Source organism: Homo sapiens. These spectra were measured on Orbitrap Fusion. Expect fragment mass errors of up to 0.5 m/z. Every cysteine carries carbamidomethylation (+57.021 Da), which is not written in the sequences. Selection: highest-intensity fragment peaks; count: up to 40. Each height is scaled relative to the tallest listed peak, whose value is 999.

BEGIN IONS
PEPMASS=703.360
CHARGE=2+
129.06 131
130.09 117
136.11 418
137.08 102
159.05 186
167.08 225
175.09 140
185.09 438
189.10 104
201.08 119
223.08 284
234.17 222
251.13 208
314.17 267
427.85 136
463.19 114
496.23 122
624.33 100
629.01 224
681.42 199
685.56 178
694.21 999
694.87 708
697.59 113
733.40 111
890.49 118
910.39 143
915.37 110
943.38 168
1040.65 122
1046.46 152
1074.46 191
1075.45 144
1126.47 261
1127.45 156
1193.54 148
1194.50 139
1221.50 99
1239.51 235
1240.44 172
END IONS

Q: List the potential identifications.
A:
1) R(+10)ISEQFTAMFR(+10) (99%)

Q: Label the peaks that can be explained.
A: y1+ 185.09, y3+ 463.19, y7+ 910.39, y9+ 1126.47, y10+ 1239.51, b4+ 496.23, b5+ 624.33, b8+ 943.38, b9+ 1074.46, b10+ 1221.50, y1-H2O+ 167.08, y2-H2O+ 314.17, a9+ 1046.46, a10+ 1193.54, p-H2O++ 694.21, b9+ isotope 1075.45, y9+ isotope 1127.45, y10+ isotope 1240.44

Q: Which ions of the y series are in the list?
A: y1, y3, y7, y9 and y10.

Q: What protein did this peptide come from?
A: Tubulin beta-3 chain (TUBB3, Q13509), residues 380 to 390; number of other genes with the same peptide: 5.

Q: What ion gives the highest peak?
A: The ion p-H2O++ gives the peak at m/z 694.21; it corresponds to the whole peptide after loss of water.

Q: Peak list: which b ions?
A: b4, b5, b8, b9 and b10.